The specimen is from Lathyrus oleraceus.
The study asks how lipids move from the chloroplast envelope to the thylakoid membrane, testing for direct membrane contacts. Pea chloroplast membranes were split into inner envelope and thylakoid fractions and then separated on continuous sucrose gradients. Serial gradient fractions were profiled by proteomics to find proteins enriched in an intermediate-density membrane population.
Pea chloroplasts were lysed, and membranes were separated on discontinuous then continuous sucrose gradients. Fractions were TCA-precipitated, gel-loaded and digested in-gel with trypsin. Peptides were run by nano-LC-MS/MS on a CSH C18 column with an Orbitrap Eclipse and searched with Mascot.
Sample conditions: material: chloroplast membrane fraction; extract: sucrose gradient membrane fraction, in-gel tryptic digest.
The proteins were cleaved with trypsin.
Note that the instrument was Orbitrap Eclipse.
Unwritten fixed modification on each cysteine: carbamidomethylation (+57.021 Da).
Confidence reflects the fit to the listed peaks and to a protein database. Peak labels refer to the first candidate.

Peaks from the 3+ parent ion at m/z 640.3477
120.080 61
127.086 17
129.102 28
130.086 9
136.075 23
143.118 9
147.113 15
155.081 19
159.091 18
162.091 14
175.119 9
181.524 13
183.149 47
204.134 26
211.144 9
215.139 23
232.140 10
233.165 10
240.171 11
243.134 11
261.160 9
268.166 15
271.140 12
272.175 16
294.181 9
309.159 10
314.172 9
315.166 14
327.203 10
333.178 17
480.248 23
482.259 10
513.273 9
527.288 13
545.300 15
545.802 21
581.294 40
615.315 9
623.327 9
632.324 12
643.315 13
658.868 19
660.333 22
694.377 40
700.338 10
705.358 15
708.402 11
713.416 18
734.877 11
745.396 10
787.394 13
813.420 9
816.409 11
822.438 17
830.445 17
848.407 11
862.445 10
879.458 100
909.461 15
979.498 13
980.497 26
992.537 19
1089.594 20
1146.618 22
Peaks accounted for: 147.11 is y1 +K, 204.13 is y2 +G, 333.18 is y3 +E, 480.25 is y4 +F, 581.29 is y5 +T, 694.38 is y6 +L, 822.44 is y7 +Q, 879.46 is y8 +G, 992.54 is y9 +I, 1089.59 is y10 +P, 545.30 is y10^2+, 1146.62 is y11 +G, 243.13 is b2 +IE, 513.27 is b5 +NGV, 660.33 is b6 +F, 830.45 is b8 +LG, 129.10 is y1-H2O, 130.09 is y1-NH3, 315.17 is y3-H2O, 862.45 is y8-NH3, 643.32 is b6-NH3, 813.42 is b8-NH3, 215.14 is a2, 127.09 is internal-GP-CO, 155.08 is internal-GP, 183.15 is internal-PI-CO, 211.14 is internal-PI, 233.17 is internal-FL-CO, 261.16 is internal-FL, 268.17 is internal-LGP, 271.14 is internal-NGV, 120.08 is immonium F
Interpretation: IENGVFLGPIGQLTFEGK
Confidence: high
Modifications: none
Error: +0.7 ppm
Intensity explained: 63%
Neutral mass: 1918.021 Da
Order not shown by the fragments: I1-E2, N3-V5